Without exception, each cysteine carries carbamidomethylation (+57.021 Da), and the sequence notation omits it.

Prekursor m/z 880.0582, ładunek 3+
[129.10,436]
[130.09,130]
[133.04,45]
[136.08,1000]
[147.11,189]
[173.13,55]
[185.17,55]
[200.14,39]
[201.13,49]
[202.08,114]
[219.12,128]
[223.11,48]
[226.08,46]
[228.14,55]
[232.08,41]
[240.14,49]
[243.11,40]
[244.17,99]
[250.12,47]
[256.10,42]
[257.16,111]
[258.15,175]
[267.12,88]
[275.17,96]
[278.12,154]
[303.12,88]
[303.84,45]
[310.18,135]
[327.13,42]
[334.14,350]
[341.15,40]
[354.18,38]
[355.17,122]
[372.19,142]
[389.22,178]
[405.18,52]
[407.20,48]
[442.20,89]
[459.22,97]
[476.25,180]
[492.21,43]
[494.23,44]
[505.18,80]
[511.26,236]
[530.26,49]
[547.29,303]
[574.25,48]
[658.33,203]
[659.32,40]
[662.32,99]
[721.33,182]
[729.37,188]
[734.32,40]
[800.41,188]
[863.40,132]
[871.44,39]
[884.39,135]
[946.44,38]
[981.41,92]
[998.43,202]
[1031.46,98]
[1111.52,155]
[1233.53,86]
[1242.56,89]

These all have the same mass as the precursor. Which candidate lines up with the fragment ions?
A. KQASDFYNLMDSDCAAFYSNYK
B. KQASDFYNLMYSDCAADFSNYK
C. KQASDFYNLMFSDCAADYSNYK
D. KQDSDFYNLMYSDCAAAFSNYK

D
Matched b and y ions: 6 for A, 7 for B, 6 for C and 18 for D.

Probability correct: 0.99
Marked peaks: 147.11 [y1], 310.18 [y2], 511.26 [y4], 658.33 [y5], 729.37 [y6], 800.41 [y7], 871.44 [y8], 1031.46 [y9], 1233.53 [y11], 257.16 [b2], 372.19 [b3], 459.22 [b4], 574.25 [b5], 721.33 [b6], 884.39 [b7], 998.43 [b8], 1111.52 [b9], 1242.56 [b10], 129.10 [y1-H2O], 130.09 [y1-NH3], 407.20 [y3-NH3], 494.23 [y4-NH3], 240.14 [b2-NH3], 354.18 [b3-H2O], 355.17 [b3-NH3], 442.20 [b4-NH3], 981.41 [b8-NH3], 200.14 [int. NL-CO], 202.08 [int. SN], 219.12 [int. AF], 228.14 [int. NL], 232.08 [int. CA], 250.12 [int. YN-CO], 278.12 [int. YN], 303.12 [int. CAA], 133.04 [immonium C(cam)], 136.08 [immonium Y], 659.32 [y5 13C]